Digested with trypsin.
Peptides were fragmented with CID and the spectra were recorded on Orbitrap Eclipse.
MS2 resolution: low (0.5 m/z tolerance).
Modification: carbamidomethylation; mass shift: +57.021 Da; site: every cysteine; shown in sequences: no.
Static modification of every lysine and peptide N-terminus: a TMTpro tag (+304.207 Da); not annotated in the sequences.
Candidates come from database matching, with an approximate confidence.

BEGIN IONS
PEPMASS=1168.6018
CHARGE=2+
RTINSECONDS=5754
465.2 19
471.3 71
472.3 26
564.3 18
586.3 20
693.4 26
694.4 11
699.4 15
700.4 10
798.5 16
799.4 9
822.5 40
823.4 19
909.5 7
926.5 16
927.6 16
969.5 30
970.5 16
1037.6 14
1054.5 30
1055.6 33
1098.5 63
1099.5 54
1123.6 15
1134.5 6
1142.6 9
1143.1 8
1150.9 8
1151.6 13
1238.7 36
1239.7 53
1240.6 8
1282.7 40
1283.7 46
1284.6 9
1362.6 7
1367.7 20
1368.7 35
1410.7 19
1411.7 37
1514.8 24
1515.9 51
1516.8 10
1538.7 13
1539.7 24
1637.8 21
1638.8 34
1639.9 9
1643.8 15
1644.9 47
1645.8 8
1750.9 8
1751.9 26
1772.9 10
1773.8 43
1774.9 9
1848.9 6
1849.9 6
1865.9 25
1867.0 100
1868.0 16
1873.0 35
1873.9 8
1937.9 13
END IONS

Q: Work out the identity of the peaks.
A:
- y4, 471.3
- y5 +D, 586.3
- y6 +L, 699.4
- y7 +V, 798.5
- y8 +Q, 926.5
- y9 +Q, 1054.5
- y11 +AL, 1238.7
- y12 +E, 1367.7
- y13 +F, 1514.8
- y14 +E, 1643.8
- y15 +E, 1772.9
- b1 +C, 465.2
- b2 +V, 564.3
- b3 +E, 693.4
- b4 +E, 822.5
- b5 +F, 969.5
- b6 +E, 1098.5
- b8 +AL, 1282.7
- b9 +Q, 1410.7
- b10 +Q, 1538.7
- b11 +V, 1637.8
- b12 +L, 1750.9
- b13 +D, 1865.9
- y8-NH3, 909.5
- y9-NH3, 1037.6
- y16-H2O²⁺, 927.6
- b7-H2O, 1151.6
- b13-NH3, 1848.9
- y4+i, 472.3
- b3+i, 694.4
- y7+i, 799.4
- b4+i, 823.4
- b5+i, 970.5
- b6+i, 1099.5
- b13-NH3+i, 1849.9

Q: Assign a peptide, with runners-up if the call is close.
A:
1. CVEEFEALQQVLDAQPR (prob. 99%)

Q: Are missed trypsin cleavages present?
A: No missed cleavages.

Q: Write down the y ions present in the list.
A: y4, y5, y6, y7, y8, y9, y11, y12, y13, y14 and y15.

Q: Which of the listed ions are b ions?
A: b1, b2, b3, b4, b5, b6, b8, b9, b10, b11, b12 and b13.